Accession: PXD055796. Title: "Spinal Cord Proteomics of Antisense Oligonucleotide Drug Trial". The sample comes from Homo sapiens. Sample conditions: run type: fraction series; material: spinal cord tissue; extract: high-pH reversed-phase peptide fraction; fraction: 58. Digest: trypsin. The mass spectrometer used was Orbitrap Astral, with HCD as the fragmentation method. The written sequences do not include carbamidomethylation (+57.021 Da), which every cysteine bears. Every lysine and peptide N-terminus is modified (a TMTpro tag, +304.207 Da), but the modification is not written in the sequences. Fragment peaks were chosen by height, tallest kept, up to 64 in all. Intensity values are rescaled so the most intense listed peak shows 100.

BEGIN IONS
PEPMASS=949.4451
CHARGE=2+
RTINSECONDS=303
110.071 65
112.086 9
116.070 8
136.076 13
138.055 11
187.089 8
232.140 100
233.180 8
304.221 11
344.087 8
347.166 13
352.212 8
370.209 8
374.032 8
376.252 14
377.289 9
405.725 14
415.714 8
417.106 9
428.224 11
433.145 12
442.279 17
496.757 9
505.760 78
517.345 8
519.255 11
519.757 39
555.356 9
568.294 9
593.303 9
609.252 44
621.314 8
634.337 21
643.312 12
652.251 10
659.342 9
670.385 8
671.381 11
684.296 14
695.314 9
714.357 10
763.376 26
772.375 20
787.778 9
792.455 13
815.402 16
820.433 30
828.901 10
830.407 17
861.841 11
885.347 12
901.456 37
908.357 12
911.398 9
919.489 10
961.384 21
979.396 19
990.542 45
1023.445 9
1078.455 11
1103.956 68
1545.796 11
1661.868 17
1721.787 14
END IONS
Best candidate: AGCQVVAPSDMMDGR (99%)
Mass error: -3.2 ppm
Bond coverage: 8 of 14
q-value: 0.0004
Protein: Delta-aminolevulinic acid dehydratase (ALAD, P13716)
Species: Homo sapiens
Residues whose order the peaks leave open: G2-C3, Q4-V5, P8-D10, G14-R15
Labelled peaks:
immonium R-NH3	112.086
y2	232.140
y3	347.166
b1	376.252
b3	593.303
y5	609.252
b5	820.433
y8	908.357
b6	919.489
y9-H2O	961.384
y9	979.396
b7	990.542
y10	1078.455